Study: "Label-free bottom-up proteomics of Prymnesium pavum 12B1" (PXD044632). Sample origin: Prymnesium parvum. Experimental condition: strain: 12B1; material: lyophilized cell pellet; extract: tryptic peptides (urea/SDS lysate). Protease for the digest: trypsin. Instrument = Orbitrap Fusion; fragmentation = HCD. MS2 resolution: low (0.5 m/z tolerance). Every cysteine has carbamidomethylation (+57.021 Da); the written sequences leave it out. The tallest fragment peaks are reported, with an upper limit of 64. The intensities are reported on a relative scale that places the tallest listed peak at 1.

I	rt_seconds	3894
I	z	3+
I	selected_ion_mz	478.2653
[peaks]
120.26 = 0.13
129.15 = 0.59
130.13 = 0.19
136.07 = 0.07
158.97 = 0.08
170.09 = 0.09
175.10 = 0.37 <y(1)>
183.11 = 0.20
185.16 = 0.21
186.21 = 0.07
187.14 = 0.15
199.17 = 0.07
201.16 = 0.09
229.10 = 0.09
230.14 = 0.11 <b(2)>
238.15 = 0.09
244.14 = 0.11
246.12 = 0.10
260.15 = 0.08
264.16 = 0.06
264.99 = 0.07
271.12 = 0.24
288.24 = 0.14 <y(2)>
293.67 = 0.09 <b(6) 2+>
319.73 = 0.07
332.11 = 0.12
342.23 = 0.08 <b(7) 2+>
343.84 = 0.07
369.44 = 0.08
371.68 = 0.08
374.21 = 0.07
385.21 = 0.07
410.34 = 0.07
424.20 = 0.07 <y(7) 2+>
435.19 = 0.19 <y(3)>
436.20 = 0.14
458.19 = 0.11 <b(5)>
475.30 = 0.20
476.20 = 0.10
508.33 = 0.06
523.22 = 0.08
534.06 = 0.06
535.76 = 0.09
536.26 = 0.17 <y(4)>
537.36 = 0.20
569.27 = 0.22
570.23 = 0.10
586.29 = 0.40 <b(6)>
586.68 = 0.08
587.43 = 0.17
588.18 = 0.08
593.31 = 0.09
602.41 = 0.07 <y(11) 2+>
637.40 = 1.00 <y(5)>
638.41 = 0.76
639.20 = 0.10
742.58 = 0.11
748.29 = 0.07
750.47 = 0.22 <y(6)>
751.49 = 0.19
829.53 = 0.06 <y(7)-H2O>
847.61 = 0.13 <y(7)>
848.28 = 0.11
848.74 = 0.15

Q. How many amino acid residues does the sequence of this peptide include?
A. Residues: 13.

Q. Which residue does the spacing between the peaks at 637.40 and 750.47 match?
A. That is a gap of 113.07, so it matches leucine or isoleucine (L/I) (residue mass 113.08).

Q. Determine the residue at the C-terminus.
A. Arginine (R).

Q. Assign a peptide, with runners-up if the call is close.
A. TKGGNQPLTTFLR
Estimated confidence: 90%
Other candidates: DLTGAKFGGALNLR - 5%
The evidence is split between these peptides.

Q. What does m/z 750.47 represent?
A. m/z 750.47 = y(6); the last 6 residues (LTTFLR), charge 1+.

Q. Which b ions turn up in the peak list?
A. b2, b5, b6 and b7.